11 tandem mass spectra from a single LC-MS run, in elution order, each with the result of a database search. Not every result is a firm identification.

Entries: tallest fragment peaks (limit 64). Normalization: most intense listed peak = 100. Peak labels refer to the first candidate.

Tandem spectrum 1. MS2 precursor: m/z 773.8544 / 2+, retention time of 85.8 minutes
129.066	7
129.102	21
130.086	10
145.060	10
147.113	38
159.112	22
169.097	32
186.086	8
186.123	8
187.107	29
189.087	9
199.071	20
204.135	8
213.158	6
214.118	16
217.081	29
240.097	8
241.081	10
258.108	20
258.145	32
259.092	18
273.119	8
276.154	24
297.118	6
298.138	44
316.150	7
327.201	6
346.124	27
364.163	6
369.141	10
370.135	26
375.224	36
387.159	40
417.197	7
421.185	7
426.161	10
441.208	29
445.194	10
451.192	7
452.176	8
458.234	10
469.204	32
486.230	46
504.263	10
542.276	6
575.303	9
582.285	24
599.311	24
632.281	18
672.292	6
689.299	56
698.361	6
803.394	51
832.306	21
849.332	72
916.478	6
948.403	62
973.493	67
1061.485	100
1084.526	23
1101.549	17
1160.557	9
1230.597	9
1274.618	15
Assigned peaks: y1 +K at 147.113 | y2 +G at 204.135 | y3 +C[+57.0215] at 364.163 | y4 +G at 421.185 | y6 +PN at 632.281 | y7 +G at 689.299 | y8 +C[+57.0215] at 849.332 | y9 +V at 948.403 | y10 +L at 1061.485 | y11 +V at 1160.557 | b2 +SG at 145.060 | b3 +Q at 273.119 | b4 +N at 387.159 | b5 +V at 486.230 | b6 +L at 599.311 | y1-H2O at 129.102 | y1-NH3 at 130.086 | y2-H2O at 186.123 | y2-NH3 at 187.107 | y8-NH3 at 832.306 | b4-NH3 at 370.135 | b5-NH3 at 469.204 | b6-NH3 at 582.285 | a5 at 458.234 | internal-GQ at 186.086 | internal-VL at 213.158 | internal-NV at 214.118 | internal-NVL at 327.201
Possible sequences:
- SGQNVLVC[+57.0215]GPNGC[+57.0215]GK 90%
Formula: C61H103N21O22S2 | Precursor error: -5.5 ppm | From protein: ABC transporter domain-containing protein (TRIADDRAFT_54985, B3RQH0)
Further peaks fit a co-eluting peptide: VSEEQGLNNAEVEK, charge 2, m/z 773.37; its peaks: y2 at 276.154 | b3 at 316.150 | y3 at 375.224 | b4 at 445.194 | y4 at 504.263 | y5 at 575.303 | y9 at 973.493 | y10 at 1101.549 | y11 at 1230.597

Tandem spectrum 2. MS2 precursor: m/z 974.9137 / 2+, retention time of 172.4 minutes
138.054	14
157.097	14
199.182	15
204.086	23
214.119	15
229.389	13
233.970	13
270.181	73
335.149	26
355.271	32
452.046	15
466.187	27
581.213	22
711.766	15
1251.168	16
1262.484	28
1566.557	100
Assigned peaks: y2 +C[+57.0215]R at 335.149 | y3 +M at 466.187 | y4 +D at 581.213 | y10 at 1262.484 | y11^2+ +C[+57.0215] at 711.766 | y13 +GS at 1566.557 | b2 +VG at 157.097 | b3 +L at 270.181
Possible sequences:
- VGLIGSC[+57.0215]TNSSYEDMC[+57.0215]R 99%
Formula: C77H125N23O30S3 | Precursor error: +0.2 ppm | From protein: Aconitate hydratase, mitochondrial (TRIADDRAFT_35443, B3RMW1)

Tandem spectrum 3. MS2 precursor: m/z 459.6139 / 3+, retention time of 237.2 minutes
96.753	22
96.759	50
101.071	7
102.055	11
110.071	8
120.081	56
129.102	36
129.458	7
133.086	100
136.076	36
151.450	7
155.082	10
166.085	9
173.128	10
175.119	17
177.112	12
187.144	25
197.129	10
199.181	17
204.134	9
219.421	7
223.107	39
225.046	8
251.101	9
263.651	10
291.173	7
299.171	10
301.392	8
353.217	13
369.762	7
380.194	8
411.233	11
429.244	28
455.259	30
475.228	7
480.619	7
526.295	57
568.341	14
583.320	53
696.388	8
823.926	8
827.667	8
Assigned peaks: y2 +GK at 204.134 | y5 +PGA at 429.244 | y6 +P at 526.295 | y6^2+ at 263.651 | y7 +G at 583.320 | b5 at 455.259 | b6 +I at 568.341 | y1-H2O at 129.102 | internal-NAI at 299.171
Possible sequences:
- IGVNAILLGPPGAGK 90%
Formula: C63H109N17O17 | Precursor error: +0.8 ppm | From protein: Adenylate kinase (TRIADDRAFT_50996, B3SA53)

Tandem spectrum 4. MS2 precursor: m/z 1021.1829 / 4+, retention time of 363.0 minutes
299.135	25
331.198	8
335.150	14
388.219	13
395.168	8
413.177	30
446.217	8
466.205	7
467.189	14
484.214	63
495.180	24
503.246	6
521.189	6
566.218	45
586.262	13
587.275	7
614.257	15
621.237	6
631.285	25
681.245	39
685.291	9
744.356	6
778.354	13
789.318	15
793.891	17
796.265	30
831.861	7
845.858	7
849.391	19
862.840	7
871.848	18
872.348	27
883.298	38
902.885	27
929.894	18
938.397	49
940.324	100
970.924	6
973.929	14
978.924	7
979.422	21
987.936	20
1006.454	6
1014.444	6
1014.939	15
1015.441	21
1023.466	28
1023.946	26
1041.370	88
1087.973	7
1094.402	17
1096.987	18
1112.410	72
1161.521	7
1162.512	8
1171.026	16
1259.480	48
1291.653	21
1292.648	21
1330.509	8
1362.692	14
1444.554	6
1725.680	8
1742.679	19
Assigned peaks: y2 +C[+57.0215]R at 335.150 | y3 +C[+57.0215] at 495.180 | y4 +A at 566.218 | y5 +D at 681.245 | y6 +D at 796.265 | y7 +S at 883.298 | y8 +G at 940.324 | y9 +T at 1041.370 | y9^2+ at 521.189 | y10 +A at 1112.410 | y11 +F at 1259.480 | y12 +A at 1330.509 | y13 +N at 1444.554 | y16 +PNS at 1742.679 | y16^2+ at 871.848 | b14^2+ at 789.318 | b15^2+ +I at 845.858 | b16^2+ +N at 902.885 | b17^2+ +A at 938.397 | b18^2+ +V at 987.936 | b19^2+ +A at 1023.466 | b20^2+ +F at 1096.987 | y10-H2O at 1094.402 | y11-H2O^2+ at 621.237 | y16-NH3 at 1725.680 | y16-H2O^2+ at 862.840 | b17-NH3^2+ at 929.894 | b18-H2O^2+ at 978.924 | b18-NH3^2+ at 979.422 | b19-H2O^2+ at 1014.444 | b19-NH3^2+ at 1014.939 | b20-H2O^2+ at 1087.973 | b21-H2O^2+ at 1161.521 | internal-PNS at 299.135 | internal-PNSN at 413.177 | internal-PNSNA at 484.214 | internal-PNSNAF at 631.285 | y16^2+ 13C at 872.348 | b19-NH3^2+ 13C at 1015.441
Possible sequences:
- TGQC[+57.0215]QQTFTGHESDINAVAFFPNSNAFATGSDDAC[+57.0215]C[+57.0215]R 99%
Formula: C169H249N51O62S3 | Precursor error: -0.9 ppm | From protein: G protein beta 1 subunit (TRIADDRAFT_64010, B3RZG6)

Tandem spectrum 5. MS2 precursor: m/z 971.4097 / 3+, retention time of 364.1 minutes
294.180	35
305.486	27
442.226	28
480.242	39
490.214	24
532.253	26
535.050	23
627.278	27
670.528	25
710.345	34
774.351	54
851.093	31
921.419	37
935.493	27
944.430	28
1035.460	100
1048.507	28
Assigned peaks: y2 +FK at 294.180 | y4 +GE at 480.242 | y5 +M[+15.9949] at 627.278 | y6 +F at 774.351 | y7 +F at 921.419 | y8 +N at 1035.460 | y6-CH4SO at 710.345
Possible sequences:
- STAGDTHLGGEDFDNNM[+15.9949]VNFFM[+15.9949]GEFK 60%

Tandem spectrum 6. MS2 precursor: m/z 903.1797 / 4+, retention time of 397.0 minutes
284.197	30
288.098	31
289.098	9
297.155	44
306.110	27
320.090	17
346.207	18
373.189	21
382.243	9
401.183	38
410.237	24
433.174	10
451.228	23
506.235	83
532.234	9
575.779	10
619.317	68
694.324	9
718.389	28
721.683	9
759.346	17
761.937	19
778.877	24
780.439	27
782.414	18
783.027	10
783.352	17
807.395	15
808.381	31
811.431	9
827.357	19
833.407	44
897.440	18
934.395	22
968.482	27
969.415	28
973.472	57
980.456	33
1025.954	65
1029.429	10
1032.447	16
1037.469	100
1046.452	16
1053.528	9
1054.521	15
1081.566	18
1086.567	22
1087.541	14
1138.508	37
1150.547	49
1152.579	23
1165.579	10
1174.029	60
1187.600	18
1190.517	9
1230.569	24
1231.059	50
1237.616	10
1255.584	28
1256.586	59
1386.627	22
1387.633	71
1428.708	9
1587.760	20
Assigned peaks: y3 +QAK at 346.207 | y4 +C[+57.0215] at 506.235 | y5 +I at 619.317 | y6 +V at 718.389 | y7 +D at 833.407 | y8 +M[+15.9949] at 980.456 | y9 +G at 1037.469 | y10 +L at 1150.547 | y10^2+ at 575.779 | b3 +AIV at 284.197 | b9 at 1029.429 | b17^2+ at 969.415 | b18^2+ +I at 1025.954 | b20^2+ +PQ at 1138.508 | b20^3+ at 759.346 | b21^2+ +A at 1174.029 | b21^3+ at 783.027 | b22^2+ +I at 1230.569 | y9-CH4SO at 973.472 | internal-PQA at 297.155 | internal-GM[+15.9949]D at 320.090 | internal-VIC[+57.0215] at 373.189 | internal-IPQA at 410.237 | internal-LGM[+15.9949]D at 433.174
Possible sequences:
- AIVDC[+57.0215]GFEHPSAVQHEC[+57.0215]IPQAILGM[+15.9949]DVIC[+57.0215]QAK 90%
Formula: C154H245N43O49S4 | Precursor error: +0.4 ppm | From protein: RNA helicase (TRIADDRAFT_63649, B3RP53)

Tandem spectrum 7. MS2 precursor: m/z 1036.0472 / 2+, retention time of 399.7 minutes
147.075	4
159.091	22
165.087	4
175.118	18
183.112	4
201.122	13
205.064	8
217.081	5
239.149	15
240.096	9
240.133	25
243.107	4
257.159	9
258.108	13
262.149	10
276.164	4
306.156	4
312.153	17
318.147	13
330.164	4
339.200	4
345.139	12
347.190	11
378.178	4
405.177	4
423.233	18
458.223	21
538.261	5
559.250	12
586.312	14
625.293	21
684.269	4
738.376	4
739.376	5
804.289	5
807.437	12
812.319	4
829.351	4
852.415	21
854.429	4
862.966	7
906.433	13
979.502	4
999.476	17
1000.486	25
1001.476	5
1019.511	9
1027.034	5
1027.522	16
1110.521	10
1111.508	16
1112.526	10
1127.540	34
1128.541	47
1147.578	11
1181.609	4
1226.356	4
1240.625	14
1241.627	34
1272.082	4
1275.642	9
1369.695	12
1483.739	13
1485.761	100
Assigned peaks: y1 +R at 175.118 | y2 +S at 262.149 | y7 at 906.433 | y8 +I at 1019.511 | y9 +Q at 1147.578 | y10 +Q at 1275.642 | y12 +PL at 1485.761 | y13^2+ +K at 807.437 | y16^2+ +SEQ at 979.502 | b2 +IS at 201.122 | b3 +E at 330.164 | b4 +Q at 458.223 | b5 +K at 586.312 | b2-H2O at 183.112 | b3-H2O at 312.153 | precursor-H2O^2+ at 1027.034 | precursor-NH3^2+ at 1027.522 | internal-PLQ at 339.200 | internal-SEQ at 345.139
Possible sequences:
- ISEQKPLQQIC[+57.0215]EELLSR 99%
Formula: C88H151N25O30S | Precursor error: +0.9 ppm | From protein: protein-serine/threonine phosphatase (TRIADDRAFT_25999, B3RXN7)
Further peaks fit a co-eluting peptide: LDDGWNQIQFNLSDFTR, charge 2, m/z 1034.99; its peaks: y2 at 276.164 | y3 at 423.233 | y4 at 538.261 | y5 at 625.293 | y6 at 738.376 | y7 at 852.415 | y9 at 1127.540 | y10 at 1240.625

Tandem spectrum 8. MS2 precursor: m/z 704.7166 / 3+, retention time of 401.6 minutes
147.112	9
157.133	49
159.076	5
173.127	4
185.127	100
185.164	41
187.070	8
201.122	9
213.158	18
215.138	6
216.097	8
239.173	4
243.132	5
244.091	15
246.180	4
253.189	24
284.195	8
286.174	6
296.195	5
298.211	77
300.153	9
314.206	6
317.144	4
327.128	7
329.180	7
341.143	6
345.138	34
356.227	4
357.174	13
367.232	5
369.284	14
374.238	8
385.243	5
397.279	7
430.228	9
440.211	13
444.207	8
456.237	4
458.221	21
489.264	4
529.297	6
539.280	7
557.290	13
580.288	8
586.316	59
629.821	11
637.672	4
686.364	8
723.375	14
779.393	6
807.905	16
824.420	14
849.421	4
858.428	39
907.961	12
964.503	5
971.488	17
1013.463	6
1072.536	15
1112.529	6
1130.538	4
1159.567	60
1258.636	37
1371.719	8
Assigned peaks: y1 +K at 147.112 | y2 +V at 246.180 | y3 +Q at 374.238 | y4 +D at 489.264 | y5 +P at 586.316 | y6 +H at 723.375 | y7 +T at 824.420 | y8 +F at 971.488 | y9 +T at 1072.536 | y10 +S at 1159.567 | y10^2+ at 580.288 | y11 +V at 1258.636 | y11^2+ at 629.821 | y12 +I at 1371.719 | y12^2+ at 686.364 | y14^2+ +GE at 779.393 | y15^2+ +G at 807.905 | y16^2+ +T at 858.428 | y17^2+ +V at 907.961 | y18^2+ +L at 964.503 | b2 +LA at 185.127 | b3 +L at 298.211 | b4 +V at 397.279 | y3-H2O at 356.227 | y16-H2O^2+ at 849.421 | a2 at 157.133 | a4 at 369.284 | internal-TG at 159.076 | internal-VT-CO at 173.127 | internal-LV-CO at 185.164 | internal-GE at 187.070 | internal-VT at 201.122 | internal-LV at 213.158 | internal-EI-CO at 215.138 | internal-TGG at 216.097 | internal-EI at 243.132 | internal-DQ at 244.091 | internal-ALV at 284.195 | internal-LVT-H2O at 296.195 | internal-GEI at 300.153 | internal-LVT at 314.206 | internal-PDQ at 341.143 | internal-TGGE at 345.138 | internal-GGEI at 357.174 | internal-ALVT at 385.243 | internal-PDQV at 440.211
Possible sequences:
- LALVTGGEIVSTFTHPDQVK 99%
Formula: C95H154N24O30 | Precursor error: +0.8 ppm | From protein: T-complex protein 1 subunit beta (TRIADDRAFT_61824, B3SC24)

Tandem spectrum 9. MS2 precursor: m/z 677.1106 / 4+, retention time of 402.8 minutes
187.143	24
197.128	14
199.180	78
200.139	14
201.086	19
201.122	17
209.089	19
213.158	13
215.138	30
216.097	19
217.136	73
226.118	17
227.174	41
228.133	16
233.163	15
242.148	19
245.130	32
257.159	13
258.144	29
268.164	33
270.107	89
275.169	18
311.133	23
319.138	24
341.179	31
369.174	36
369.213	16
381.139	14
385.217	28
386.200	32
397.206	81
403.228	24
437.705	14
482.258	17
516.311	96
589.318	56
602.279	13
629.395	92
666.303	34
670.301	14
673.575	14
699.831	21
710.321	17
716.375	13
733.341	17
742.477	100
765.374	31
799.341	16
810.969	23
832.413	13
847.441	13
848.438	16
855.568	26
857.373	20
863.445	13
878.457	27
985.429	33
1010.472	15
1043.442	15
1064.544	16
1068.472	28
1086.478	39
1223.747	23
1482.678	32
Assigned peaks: y2 +QK at 275.169 | y3 +Q at 403.228 | y4 +L at 516.311 | y5 +I at 629.395 | y6 +I at 742.477 | y7 +I at 855.568 | b2 +IT at 215.138 | b8 at 857.373 | b9 +Q at 985.429 | b10 +T at 1086.478 | b14 at 1482.678 | y2-H2O at 257.159 | y2-NH3 at 258.144 | y3-H2O at 385.217 | y3-NH3 at 386.200 | b2-H2O at 197.128 | b10-H2O at 1068.472 | a2 at 187.143 | internal-PGL at 268.164 | internal-PGD at 270.107 | internal-PGDV at 369.174 | internal-TPGL at 369.213 | internal-PGLE at 397.206 | internal-PGDVI at 482.258
Possible sequences:
- ITFHGEGDQTPGLEPGDVIIILQQK 90%
Formula: C121H193N31O39 | Precursor error: +2.3 ppm | From protein: Uncharacterized protein (TRIADDRAFT_63279, B3RVI5)

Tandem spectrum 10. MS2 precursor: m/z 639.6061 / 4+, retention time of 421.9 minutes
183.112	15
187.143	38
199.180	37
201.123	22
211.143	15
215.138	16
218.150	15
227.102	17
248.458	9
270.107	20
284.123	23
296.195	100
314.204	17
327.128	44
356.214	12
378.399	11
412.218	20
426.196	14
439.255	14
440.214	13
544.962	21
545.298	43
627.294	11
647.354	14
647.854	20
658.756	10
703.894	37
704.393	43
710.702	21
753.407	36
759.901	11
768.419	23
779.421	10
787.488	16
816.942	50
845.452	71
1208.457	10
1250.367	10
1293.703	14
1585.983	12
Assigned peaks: y2 +AK at 218.150 | y7 at 779.421 | y12 at 1293.703 | y12^2+ at 647.354 | y13^2+ +I at 703.894 | y14^2+ +E at 768.419 | y15^2+ +P at 816.942 | y15^3+ at 544.962 | y16^2+ +G at 845.452 | b2 +VT at 201.123 | b3 +L at 314.204 | b8 at 753.407 | y14-NH3^2+ at 759.901 | b2-H2O at 183.112 | b3-H2O at 296.195 | internal-TL-CO at 187.143 | internal-IP at 211.143 | internal-TL at 215.138 | internal-PE at 227.102 | internal-PGD at 270.107 | internal-GPE at 284.123 | internal-PGDG at 327.128 | internal-PGDGI at 440.214 | internal-PEISEA at 627.294 | y12^2+ 13C at 647.854 | y13^2+ 13C at 704.393
Possible sequences:
- VTLIPGDGIGPEISEAVKEIFATAK 90%
Formula: C116H191N27O37 | Precursor error: +2.3 ppm | From protein: Isocitrate dehydrogenase [NAD] subunit, mitochondrial (TRIADDRAFT_54615, B3RSJ1)

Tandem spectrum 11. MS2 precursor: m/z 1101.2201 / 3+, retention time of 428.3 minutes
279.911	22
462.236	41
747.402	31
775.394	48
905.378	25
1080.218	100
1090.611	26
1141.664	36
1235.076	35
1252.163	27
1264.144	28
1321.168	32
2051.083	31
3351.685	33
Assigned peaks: y9 at 1090.611 | y22^2+ at 1264.144 | b4 at 462.236 | b7 +EAI at 775.394 | y10-CH4SO at 1141.664 | a7 at 747.402
Possible sequences:
- KAFDEAIAELDSLAEDSYKDSTLIM[+15.9949]QLLR 60%

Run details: The sample originates from Trichoplax sp. H2. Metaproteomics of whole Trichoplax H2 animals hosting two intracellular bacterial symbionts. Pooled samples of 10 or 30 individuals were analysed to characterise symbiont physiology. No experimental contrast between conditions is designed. FASP digestion of pooled Trichoplax (10 or 30 animals), 0.8-3 ug peptide, nanoLC 75 cm C18 column with 460 min gradient, Q Exactive Plus. The proteins were cleaved with trypsin. Dissociation method: HCD.